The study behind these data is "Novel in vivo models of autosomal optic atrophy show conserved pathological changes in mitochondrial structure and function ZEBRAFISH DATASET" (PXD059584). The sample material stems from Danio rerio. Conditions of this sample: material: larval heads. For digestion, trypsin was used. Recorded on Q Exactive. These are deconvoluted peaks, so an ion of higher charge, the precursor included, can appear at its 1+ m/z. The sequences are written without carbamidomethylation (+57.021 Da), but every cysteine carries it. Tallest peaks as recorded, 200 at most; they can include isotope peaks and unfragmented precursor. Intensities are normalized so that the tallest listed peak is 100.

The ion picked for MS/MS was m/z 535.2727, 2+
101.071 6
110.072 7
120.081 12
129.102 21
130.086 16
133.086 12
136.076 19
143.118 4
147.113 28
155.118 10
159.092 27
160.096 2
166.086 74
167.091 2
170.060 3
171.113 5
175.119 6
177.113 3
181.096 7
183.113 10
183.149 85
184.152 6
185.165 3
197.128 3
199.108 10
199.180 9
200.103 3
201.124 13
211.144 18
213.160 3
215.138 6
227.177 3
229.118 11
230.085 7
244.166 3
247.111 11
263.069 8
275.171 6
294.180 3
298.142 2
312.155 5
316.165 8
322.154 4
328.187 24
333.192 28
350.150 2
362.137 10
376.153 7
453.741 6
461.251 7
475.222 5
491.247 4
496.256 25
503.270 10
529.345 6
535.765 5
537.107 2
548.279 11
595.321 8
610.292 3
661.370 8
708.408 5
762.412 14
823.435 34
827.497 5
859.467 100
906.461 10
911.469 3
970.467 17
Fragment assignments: y1 +K = 147.11 | y2 +W = 333.19 | y3 +Y = 496.26 | y4 +V = 595.32 | y5 +L = 708.41 | y6 +D = 823.44 | y7 +M(ox) = 970.47 | b2 +VM(ox) = 247.11 | b3 +D = 362.14 | b4 +L = 475.22 | y1-H2O = 129.10 | y1-NH3 = 130.09 | y2-NH3 = 316.17 | b2-CH4SO = 183.11 | b3-CH4SO = 298.14 | precursor-CH4SO 2+ = 503.27 | int. DLV = 328.19 | int. M(ox)DL = 376.15 | int. DLVY = 491.25 | imm Y = 136.08 | imm W = 159.09 | imm W iso1 = 160.10
Suggested sequence: VM(ox)DLVYWK
Certainty: high, 99%
Monoisotopic mass: 1068.5314 Da
Matched intensity: 37%
Bond coverage: 7 of 7
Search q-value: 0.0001
Protein match: Reticulon (rtn2a, A0A8M2B4B6)
Protein's organism: Danio rerio
Measured neutral mass: 1068.531 Da